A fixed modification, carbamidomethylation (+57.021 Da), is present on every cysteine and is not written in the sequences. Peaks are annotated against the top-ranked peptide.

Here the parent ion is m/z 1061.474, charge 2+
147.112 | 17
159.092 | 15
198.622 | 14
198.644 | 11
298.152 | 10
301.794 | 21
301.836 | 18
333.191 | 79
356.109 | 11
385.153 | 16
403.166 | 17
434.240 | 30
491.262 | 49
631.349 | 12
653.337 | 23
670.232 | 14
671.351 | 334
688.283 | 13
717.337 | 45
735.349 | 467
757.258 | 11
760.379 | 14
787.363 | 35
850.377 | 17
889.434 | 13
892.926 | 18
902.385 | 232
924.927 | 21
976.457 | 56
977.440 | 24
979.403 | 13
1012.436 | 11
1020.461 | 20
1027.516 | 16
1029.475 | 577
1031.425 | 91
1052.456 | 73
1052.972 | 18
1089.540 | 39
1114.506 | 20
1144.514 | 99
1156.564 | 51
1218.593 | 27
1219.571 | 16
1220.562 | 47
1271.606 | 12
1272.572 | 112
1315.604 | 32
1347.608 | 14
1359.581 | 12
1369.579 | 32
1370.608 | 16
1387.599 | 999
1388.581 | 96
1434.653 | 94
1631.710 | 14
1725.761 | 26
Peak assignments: 147.112 -> y1 +K | 333.191 -> y2 +W | 434.240 -> y3 +T | 491.262 -> y4 +G | 735.349 -> y6 +PM[Oxidation] | 850.377 -> y7 +D | 1220.562 -> y10 +EIQ | 1434.653 -> y12 +VD | 924.927 -> y15++ +ERE | 787.363 -> b7 | 902.385 -> b8 +D | 1031.425 -> b9 +E | 1144.514 -> b10 +I | 1272.572 -> b11 +Q | 1387.599 -> b12 +D | 671.351 -> y6-CH4SO | 717.337 -> y6-H2O | 1027.516 -> y9-CH4SO | 1156.564 -> y10-CH4SO | 892.926 -> y15-CH4SO++ | 1369.579 -> b12-H2O | 1725.761 -> b16-CH4SO | 1029.475 -> p-CH4SO++ | 403.166 -> internal-PM[Oxidation]GT | 159.092 -> imm. W
Peptide call: SGEEREVDEIQDPM[Oxidation]GTWK, secure
Calculated mass: 2120.9321 Da | Bonds covered: 12 of 17 | Taxon: Sordaria macrospora

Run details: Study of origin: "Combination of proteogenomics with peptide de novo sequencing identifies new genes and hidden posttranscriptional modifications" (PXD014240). Organism(s): Sordaria macrospora. Sample conditions: strain: R19027 (wild type); genotype: wild type; genome: PRJNA391581; material: mycelium; time: 7 days; medium: BMM liquid medium; method: trypsin digestion, pH 8. Peptides were generated by digestion with trypsin.